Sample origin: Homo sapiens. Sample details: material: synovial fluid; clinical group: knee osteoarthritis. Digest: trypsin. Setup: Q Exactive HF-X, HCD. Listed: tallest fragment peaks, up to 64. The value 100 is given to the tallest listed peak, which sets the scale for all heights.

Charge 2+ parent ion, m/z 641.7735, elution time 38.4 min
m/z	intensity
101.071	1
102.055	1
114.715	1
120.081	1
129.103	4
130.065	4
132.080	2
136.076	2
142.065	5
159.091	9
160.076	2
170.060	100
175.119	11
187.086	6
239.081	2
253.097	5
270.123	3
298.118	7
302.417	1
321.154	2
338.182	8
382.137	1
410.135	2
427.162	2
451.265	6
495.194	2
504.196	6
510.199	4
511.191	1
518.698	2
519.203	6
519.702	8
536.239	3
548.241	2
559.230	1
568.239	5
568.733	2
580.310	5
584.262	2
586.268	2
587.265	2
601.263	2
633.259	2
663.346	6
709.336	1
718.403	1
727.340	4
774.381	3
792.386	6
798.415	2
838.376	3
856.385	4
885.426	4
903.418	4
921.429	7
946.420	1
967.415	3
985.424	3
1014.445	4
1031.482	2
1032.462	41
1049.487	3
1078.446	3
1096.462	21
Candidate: WQ[Ammonia-loss]EEM[Oxidation]ELYR
Certainty: medium, 75%
Measured neutral mass: 1281.532 Da
Explained peaks: 175.119 is y1+; 338.182 is y2+; 451.265 is y3+; 580.310 is y4+; 727.340 is y5+; 856.385 is y6+; 985.424 is y7+; 1096.462 is y8+; 298.118 is b2+; 427.162 is b3+; 321.154 is y2-NH3+; 663.346 is y5-CH4SO+; 709.336 is y5-H2O+; 792.386 is y6-CH4SO+; 838.376 is y6-H2O+; 921.429 is y7-CH4SO+; 967.415 is y7-H2O+; 1032.462 is y8-CH4SO+; 1078.446 is y8-H2O+; 410.135 is b3-NH3+; 270.123 is a2+; 633.259 is precursor-NH3++; 102.055 is imm(E); 136.076 is imm(Y); 159.091 is imm(W)